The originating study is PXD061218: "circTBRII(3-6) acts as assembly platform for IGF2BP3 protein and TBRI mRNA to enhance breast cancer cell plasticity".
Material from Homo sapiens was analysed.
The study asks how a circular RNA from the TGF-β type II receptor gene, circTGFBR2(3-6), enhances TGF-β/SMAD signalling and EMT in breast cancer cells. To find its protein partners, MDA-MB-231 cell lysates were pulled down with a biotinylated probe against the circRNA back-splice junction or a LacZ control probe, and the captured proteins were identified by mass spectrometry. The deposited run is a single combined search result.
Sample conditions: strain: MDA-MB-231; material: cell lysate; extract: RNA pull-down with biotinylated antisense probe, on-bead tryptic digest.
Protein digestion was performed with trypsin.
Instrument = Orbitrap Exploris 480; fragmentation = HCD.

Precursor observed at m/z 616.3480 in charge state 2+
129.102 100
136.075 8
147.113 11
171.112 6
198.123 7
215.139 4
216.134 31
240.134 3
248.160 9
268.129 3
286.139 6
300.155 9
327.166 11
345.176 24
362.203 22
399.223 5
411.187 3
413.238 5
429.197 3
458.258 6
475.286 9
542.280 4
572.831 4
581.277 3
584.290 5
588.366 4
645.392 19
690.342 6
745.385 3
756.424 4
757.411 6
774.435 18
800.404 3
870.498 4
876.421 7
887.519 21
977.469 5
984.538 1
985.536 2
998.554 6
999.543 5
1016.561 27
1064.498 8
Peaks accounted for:
129.10: y1-H2O
147.11: y1
171.11: internal GL
198.12: b2-H2O
216.13: b2
248.16: y2
300.16: internal LEG
327.17: b3-H2O
345.18: b3
362.20: y3
413.24: internal LEGL
429.20: internal ELEG
458.26: b4
475.29: y4
572.83: y10++
588.37: y5
645.39: y6
756.42: y7-H2O
757.41: b7
774.44: y7
870.50: b8
887.52: y8
984.54: b9
985.54: b9 isotope
998.55: y9-H2O
999.54: y9-NH3
1016.56: y9
Candidate: SKELEGLINTK
Confidence: 0.99
Alternative assignments: none
Modifications: none
Chemical formula: C53H94N14O19
Precursor error: -0.4 ppm
Cleavages seen: 10 of 10
Protein's organism: Homo sapiens
Observed mass: 1230.681 Da